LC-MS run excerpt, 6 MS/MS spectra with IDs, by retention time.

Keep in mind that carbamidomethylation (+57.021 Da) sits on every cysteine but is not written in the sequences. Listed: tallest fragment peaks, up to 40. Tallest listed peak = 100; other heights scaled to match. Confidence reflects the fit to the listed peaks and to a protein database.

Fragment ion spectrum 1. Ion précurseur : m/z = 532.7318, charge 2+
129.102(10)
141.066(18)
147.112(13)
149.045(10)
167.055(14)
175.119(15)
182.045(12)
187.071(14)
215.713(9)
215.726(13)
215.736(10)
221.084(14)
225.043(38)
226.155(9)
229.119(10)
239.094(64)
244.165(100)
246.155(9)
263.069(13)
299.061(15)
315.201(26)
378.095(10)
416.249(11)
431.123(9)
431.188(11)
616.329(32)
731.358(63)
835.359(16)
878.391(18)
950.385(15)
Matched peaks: 147.112 = y1 +K, 244.165 = y2 +P, 315.201 = y3 +A, 416.249 = y4 +T, 616.329 = y6 +AE, 731.358 = y7 +D, 878.391 = y8 +M(ox), 187.071 = b2 +AD, 129.102 = y1-H2O, 226.155 = y2-H2O, 431.188 = y8-NH3 2+, 431.123 = b4-H2O, 263.069 = internal DM(ox), 378.095 = internal DM(ox)D
Likeliest peptide: ADM(ox)DAETAPK, confident, 99%
Precursor error: -0.1 ppm
Explained intensity: 55%
Cleavages seen: 7 of 9

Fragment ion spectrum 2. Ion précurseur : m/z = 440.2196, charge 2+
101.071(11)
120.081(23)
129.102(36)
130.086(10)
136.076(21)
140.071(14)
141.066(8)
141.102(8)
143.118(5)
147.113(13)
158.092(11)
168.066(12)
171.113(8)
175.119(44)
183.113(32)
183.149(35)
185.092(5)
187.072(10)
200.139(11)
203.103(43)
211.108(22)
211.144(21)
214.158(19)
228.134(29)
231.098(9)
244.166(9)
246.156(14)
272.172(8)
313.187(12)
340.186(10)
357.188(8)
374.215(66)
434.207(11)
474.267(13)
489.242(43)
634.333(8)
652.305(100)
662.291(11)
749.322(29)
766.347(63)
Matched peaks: 175.119 = y1 +R, 246.156 = y2 +A, 374.215 = y3 +Q, 489.242 = y4 +D, 652.305 = y5 +Y, 766.347 = y6 +N, 228.134 = b2 +LN, 158.092 = y1-NH3, 357.188 = y3-NH3, 749.322 = y6-NH3, 211.108 = b2-NH3, 200.139 = a2, 101.071 = Imm-Q, 136.076 = Imm-Y
Likeliest peptide: LNYDQAR, confident, 99%
Precursor error: +0.0 ppm
Explained intensity: 55%
Cleavages seen: 6 of 6

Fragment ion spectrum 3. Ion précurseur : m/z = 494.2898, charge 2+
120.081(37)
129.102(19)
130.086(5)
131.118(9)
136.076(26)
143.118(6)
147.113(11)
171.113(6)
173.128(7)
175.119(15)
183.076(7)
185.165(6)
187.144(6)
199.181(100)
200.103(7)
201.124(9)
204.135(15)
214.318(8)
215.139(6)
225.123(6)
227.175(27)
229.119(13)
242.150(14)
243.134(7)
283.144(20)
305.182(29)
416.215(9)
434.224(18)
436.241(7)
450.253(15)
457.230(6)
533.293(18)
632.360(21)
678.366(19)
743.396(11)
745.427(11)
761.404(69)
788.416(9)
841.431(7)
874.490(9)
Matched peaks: 147.113 = y1 +K, 204.135 = y2 +G, 305.182 = y3 +T, 434.224 = y4 +E, 533.293 = y5 +V, 632.360 = y6 +V, 761.404 = y7 +E, 874.490 = y8 +I, 227.175 = b2 +LI, 129.102 = y1-H2O, 130.086 = y1-NH3, 416.215 = y4-H2O, 743.396 = y7-H2O, 199.181 = a2, 201.124 = internal EV-CO, 215.139 = internal IE-CO, 225.123 = internal IE-H2O, 229.119 = internal EV, 243.134 = internal IE, 457.230 = internal EVVE
Likeliest peptide: LIEVVETGK, confident, 99%
Precursor error: +0.2 ppm
Explained intensity: 63%
Cleavages seen: 8 of 8

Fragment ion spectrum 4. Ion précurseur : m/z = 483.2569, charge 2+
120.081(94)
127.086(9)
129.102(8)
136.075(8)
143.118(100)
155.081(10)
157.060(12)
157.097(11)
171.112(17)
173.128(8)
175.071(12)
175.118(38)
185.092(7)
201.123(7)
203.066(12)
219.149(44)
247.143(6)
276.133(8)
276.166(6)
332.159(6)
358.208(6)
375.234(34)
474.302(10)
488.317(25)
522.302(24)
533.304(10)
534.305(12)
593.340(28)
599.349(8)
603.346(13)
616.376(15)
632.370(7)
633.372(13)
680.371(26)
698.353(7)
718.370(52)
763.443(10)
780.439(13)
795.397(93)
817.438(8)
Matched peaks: 175.118 = y1 +R, 276.166 = y2 +T, 375.234 = y3 +V, 488.317 = y4 +L, 616.376 = y5 +Q, 763.443 = y6 +F, 203.066 = b2 +SD, 358.208 = y3-NH3, 599.349 = y5-NH3, 175.071 = a2, 120.081 = Imm-F
Likeliest peptide: SDFQLVTR, confident, 99%
Precursor error: +1.5 ppm
Explained intensity: 31%
Cleavages seen: 6 of 7

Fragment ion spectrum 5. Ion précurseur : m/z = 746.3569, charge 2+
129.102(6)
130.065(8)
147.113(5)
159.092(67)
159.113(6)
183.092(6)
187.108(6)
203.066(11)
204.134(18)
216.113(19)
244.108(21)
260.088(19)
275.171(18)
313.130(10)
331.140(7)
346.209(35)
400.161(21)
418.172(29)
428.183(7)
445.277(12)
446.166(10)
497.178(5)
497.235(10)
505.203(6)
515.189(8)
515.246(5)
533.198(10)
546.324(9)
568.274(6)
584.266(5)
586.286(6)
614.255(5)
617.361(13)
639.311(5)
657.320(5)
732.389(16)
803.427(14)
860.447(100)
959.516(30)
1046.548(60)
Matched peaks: 147.113 = y1 +K, 204.134 = y2 +G, 275.171 = y3 +A, 346.209 = y4 +A, 445.277 = y5 +V, 546.324 = y6 +T, 617.361 = y7 +A, 732.389 = y8 +D, 803.427 = y9 +A, 860.447 = y10 +G, 959.516 = y11 +V, 1046.548 = y12 +S, 203.066 = b2 +SD, 260.088 = b3 +G, 446.166 = b4 +W, 533.198 = b5 +S, 129.102 = y1-H2O, 187.108 = y2-NH3, 515.189 = b5-H2O, 614.255 = b6-H2O, 418.172 = a4, 505.203 = a5, 216.113 = internal GW-CO, 244.108 = internal GW, 313.130 = internal GWS-H2O, 331.140 = internal GWS, 159.092 = Imm-W
Likeliest peptide: SDGWSVGADATVAAGK, confident, 99%
Precursor error: -0.6 ppm
Explained intensity: 85%
Cleavages seen: 14 of 15

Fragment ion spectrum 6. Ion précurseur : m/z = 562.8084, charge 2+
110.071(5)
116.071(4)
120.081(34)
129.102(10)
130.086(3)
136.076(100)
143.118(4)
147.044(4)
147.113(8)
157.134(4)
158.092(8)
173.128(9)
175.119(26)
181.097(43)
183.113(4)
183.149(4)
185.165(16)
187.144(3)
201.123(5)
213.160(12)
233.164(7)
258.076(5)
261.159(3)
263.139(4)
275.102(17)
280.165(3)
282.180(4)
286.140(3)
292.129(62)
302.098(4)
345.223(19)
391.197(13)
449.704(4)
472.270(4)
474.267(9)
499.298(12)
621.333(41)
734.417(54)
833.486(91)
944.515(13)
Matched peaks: 175.119 = y1 +R, 345.223 = y3 +GI, 474.267 = y4 +E, 621.333 = y5 +F, 734.417 = y6 +L, 833.486 = y7 +V, 292.129 = b2 +YQ, 391.197 = b3 +V, 158.092 = y1-NH3, 944.515 = y8-NH3, 472.270 = y8-H2O 2+, 275.102 = b2-NH3, 185.165 = internal VL-CO, 213.160 = internal VL, 233.164 = internal LF-CO, 261.159 = internal LF, 120.081 = Imm-F, 136.076 = Imm-Y
Likeliest peptide: YQVLFEGIR, confident, 99%
Precursor error: -0.3 ppm
Explained intensity: 78%
Cleavages seen: 6 of 8

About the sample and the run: The proteins underwent trypsin digestion. For these measurements the instrument was Q Exactive HF.